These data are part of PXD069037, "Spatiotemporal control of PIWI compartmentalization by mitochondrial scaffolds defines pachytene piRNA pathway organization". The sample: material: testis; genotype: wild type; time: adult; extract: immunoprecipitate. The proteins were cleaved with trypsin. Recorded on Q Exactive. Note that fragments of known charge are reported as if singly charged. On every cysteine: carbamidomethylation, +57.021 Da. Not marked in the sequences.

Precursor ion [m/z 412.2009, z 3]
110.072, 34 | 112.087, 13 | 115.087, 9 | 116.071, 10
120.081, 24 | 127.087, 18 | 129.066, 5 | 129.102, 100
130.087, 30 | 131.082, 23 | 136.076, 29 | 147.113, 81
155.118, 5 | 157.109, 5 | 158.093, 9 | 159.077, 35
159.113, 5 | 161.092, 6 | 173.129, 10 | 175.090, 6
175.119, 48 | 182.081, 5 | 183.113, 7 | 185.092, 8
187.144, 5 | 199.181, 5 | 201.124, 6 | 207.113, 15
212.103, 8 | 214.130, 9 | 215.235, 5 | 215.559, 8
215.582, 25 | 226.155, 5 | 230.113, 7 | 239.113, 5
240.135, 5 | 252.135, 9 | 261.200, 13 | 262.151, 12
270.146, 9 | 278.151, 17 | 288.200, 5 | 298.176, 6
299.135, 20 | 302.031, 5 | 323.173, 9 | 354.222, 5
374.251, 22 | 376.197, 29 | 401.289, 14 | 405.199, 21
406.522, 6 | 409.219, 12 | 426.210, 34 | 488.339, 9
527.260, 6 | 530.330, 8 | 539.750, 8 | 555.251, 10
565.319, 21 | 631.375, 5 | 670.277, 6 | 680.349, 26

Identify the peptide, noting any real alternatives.
RGPDEDRFSR
Reliability: 99%

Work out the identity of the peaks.
- 112.087: imm R-NH3
- 120.081: imm F
- 157.109: y1-H2O+
- 158.093: y1-NH3+
- 175.119: y1+
- 214.130: b2+
- 262.151: y2+
- 405.199: y6++
- 406.522: precursor-NH3+++
- 409.219: y3+
- 426.210: b4+
- 527.260: a5+
- 539.750: y9++
- 555.251: b5+
- 565.319: y4+
- 670.277: b6+
- 680.349: y5+